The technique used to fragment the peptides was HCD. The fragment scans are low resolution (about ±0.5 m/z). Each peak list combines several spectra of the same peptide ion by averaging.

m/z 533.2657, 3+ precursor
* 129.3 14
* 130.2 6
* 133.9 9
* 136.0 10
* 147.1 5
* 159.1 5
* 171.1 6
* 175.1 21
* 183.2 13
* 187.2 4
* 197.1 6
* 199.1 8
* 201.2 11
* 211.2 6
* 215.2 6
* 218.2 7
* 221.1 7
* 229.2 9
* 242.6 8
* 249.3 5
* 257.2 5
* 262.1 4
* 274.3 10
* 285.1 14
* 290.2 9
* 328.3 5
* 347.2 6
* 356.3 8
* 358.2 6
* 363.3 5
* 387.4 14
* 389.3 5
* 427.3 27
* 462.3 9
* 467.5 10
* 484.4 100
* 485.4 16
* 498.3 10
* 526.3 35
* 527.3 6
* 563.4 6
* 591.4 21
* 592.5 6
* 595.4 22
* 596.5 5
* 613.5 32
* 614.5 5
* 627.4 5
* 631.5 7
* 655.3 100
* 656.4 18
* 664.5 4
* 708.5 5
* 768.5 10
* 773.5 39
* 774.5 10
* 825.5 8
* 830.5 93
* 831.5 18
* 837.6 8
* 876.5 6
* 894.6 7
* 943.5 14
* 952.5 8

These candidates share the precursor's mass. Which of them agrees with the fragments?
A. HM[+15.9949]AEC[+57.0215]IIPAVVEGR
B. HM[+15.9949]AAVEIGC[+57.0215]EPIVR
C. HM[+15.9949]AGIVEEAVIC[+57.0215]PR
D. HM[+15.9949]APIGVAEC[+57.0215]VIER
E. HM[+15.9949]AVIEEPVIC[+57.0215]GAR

B (HM[+15.9949]AAVEIGC[+57.0215]EPIVR).

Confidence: confident, 99%
Matched peaks:
y1	175.1
y2	274.3
y3	387.4
y4	484.4
y5	613.5
y6	773.5
y7	830.5
y8	943.5
b2	285.1
b3	356.3
b4	427.3
b5	526.3
b6	655.3
b7	768.5
b8	825.5
y4-NH3	467.5
y5-H2O	595.4
a5	498.3
a6	627.4
y4 isotope	485.4
b5 isotope	527.3
y5 isotope	614.5
b6 isotope	656.4
y6 isotope	774.5
y7 isotope	831.5